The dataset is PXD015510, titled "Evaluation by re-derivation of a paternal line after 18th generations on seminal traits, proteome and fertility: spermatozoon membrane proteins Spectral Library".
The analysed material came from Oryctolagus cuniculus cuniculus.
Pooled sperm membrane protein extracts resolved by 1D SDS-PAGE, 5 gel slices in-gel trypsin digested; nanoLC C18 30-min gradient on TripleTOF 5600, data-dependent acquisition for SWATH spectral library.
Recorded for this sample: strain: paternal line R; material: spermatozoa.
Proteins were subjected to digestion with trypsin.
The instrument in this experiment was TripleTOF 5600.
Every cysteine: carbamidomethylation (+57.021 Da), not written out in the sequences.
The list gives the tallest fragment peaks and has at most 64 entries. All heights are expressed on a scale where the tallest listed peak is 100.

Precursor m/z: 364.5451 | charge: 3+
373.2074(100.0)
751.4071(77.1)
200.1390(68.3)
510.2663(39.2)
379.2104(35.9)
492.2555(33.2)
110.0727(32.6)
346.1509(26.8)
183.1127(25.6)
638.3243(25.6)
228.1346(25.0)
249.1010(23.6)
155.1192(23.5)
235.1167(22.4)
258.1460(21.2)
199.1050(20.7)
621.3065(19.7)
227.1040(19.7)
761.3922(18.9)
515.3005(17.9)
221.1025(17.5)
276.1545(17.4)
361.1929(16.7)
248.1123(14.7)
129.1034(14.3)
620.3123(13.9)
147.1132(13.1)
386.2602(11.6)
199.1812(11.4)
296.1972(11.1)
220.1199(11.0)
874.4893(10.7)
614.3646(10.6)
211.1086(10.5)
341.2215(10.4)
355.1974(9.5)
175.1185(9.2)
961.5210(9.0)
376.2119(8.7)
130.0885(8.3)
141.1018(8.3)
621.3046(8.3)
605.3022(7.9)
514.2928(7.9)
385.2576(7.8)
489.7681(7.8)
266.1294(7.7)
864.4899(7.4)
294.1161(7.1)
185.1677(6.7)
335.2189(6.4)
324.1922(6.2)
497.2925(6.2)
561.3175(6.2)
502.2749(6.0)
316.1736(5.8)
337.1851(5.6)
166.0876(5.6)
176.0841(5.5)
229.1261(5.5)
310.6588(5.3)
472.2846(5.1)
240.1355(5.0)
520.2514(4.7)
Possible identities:
#1 INILQHPEK (99%)
Molecular formula: C49H82N14O14; Theoretical neutral mass: 1090.6135 Da; Mass error: -0.0 ppm; Share of listed intensity explained: 61%; Precursor neutral mass: 1090.613 Da; Stretches of unproven order: none
Peak identities:
373.2074(100.0) [y3]
751.4071(77.1) [y6]
200.1390(68.3) [a2]
510.2663(39.2) [y4]
379.2104(35.9) [internal-LQH]
492.2555(33.2) [y4-H2O]
110.0727(32.6) [imm H]
346.1509(26.8) [?]
183.1127(25.6) [?]
638.3243(25.6) [y5]
228.1346(25.0) [b2]
249.1010(23.6) [?]
155.1192(23.5) [?]
235.1167(22.4) [internal-HP]
258.1460(21.2) [y2-H2O]
199.1050(20.7) [?]
621.3065(19.7) [?]
227.1040(19.7) [internal-PE]
761.3922(18.9) [?]
515.3005(17.9) [?]
221.1025(17.5) [?]
276.1545(17.4) [y2]
361.1929(16.7) [?]
248.1123(14.7) [?]
129.1034(14.3) [y1-H2O]
620.3123(13.9) [y5-H2O]
147.1132(13.1) [y1]
386.2602(11.6) [?]
199.1812(11.4) [?]
296.1972(11.1) [?]
220.1199(11.0) [?]
874.4893(10.7) [?]
614.3646(10.6) [?]
211.1086(10.5) [b2-NH3]
341.2215(10.4) [b3]
355.1974(9.5) [y3-H2O]
175.1185(9.2) [?]
961.5210(9.0) [y8-NH3]
376.2119(8.7) [y6++]
130.0885(8.3) [y1-NH3]
141.1018(8.3) [?]
621.3046(8.3) [y5-NH3]
605.3022(7.9) [?]
514.2928(7.9) [?]
385.2576(7.8) [?]
489.7681(7.8) [y8++]
266.1294(7.7) [?]
864.4899(7.4) [y7]
294.1161(7.1) [?]
185.1677(6.7) [?]
335.2189(6.4) [?]
324.1922(6.2) [b3-NH3]
497.2925(6.2) [?]
561.3175(6.2) [?]
502.2749(6.0) [?]
316.1736(5.8) [?]
337.1851(5.6) [?]
166.0876(5.6) [?]
176.0841(5.5) [?]
229.1261(5.5) [?]
310.6588(5.3) [y5-H2O++]
472.2846(5.1) [?]
240.1355(5.0) [?]
520.2514(4.7) [?]